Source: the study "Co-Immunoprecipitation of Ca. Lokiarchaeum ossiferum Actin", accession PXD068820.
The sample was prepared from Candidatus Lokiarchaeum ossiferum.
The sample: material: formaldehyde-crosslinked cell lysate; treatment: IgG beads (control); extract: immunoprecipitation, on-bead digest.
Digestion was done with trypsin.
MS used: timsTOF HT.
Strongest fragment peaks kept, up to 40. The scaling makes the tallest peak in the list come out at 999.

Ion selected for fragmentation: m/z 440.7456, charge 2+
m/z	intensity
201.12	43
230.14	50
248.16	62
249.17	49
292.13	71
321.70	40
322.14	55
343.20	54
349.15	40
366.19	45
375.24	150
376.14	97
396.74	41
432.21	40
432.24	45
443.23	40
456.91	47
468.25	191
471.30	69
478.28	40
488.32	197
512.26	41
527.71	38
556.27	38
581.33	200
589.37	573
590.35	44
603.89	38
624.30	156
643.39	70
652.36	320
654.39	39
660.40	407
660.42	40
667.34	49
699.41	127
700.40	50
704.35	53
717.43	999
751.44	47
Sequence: YGATLVTR
Match probability: 99%
Modifications: none | Monoisotopic mass: 879.4814 Da | Precursor mass error: -5.4 ppm | Matched intensity: 56% | Bonds covered: 5 of 7 | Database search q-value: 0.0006 | Source protein: Proteasome subunit alpha (NEF87_003031, A0ABY6HTK3) | Location: 46-53 | Taxon: Candidatus Lokiarchaeum | Neutral mass: 879.477 Da | Residues whose order the peaks leave open: V6-R8
Ions assigned:
  717.43 y7
  589.37 y5
  660.40 y6
  488.32 y4
  375.24 y3
  699.41 y7-H2O
  471.30 y4-NH3
  343.20 int(GATL)
  700.40 y7-NH3
  321.70 y6-H2O++